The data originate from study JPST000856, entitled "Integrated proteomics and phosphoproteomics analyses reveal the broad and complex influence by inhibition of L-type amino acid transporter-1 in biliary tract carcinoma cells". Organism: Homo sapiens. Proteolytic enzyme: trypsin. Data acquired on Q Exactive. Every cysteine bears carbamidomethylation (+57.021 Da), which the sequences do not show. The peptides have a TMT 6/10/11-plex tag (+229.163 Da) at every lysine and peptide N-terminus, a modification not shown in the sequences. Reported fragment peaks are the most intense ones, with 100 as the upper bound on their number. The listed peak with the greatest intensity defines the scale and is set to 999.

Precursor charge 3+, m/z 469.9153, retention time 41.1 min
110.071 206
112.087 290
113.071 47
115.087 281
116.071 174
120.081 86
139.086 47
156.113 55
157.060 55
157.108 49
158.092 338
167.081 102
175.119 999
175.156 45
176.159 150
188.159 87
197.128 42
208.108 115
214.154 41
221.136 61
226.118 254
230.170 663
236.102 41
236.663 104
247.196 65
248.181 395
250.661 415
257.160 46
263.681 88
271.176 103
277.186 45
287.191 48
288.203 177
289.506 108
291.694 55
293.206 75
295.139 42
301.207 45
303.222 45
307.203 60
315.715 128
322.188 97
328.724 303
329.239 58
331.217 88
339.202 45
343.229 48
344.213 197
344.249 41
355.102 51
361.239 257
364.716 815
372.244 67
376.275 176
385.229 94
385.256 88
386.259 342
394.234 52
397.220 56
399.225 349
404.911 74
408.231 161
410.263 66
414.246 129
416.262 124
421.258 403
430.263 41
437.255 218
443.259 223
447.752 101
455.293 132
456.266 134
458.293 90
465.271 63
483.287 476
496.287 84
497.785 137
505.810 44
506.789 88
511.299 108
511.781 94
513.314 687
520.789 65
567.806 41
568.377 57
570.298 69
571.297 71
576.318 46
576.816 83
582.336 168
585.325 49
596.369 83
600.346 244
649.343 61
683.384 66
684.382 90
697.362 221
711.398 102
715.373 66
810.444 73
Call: NRLDS[Phospho]PQIR
Certainty: confident
Modifications: phosphorylation on S5
Elemental formula: C53[13C]4H100N18[15N]O20P
Monoisotopic mass: 1406.7234 Da
Precursor error: +0.5 ppm
Explained intensity: 47%
Backbone bonds with an ion: 8 of 8
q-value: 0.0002
Protein: SLIT-ROBO Rho GTPase-activating protein 2 (SRGAP2, O75044)
Organism: Homo sapiens
Measured neutral mass: 1406.724 Da
Order taken from the database: none
Marked peaks:
| m/z | ion |
|---|---|
| 112.087 | imm R-NH3 |
| 157.108 | y1-H2O |
| 158.092 | y1-NH3 |
| 175.119 | y1 |
| 230.170 | tag ion |
| 250.661 | b2++ |
| 257.160 | y4++ |
| 271.176 | y2-NH3 |
| 288.203 | y2 |
| 307.203 | b3++ |
| 339.202 | int. PQI |
| 344.213 | b1 |
| 364.716 | b4++ |
| 399.225 | b5-H3PO4++ |
| 416.262 | y3 |
| 437.255 | precursor-H3PO4+++ |
| 447.752 | b6-H3PO4++ |
| 483.287 | b2-NH3 |
| 496.287 | y4-NH3 |
| 511.781 | b7-H3PO4++ |
| 513.314 | y4 |
| 582.336 | y5-H3PO4 |
| 596.369 | b3-NH3 |
| 697.362 | y6-H3PO4 |
| 711.398 | b4-NH3 |
| 810.444 | y7-H3PO4 |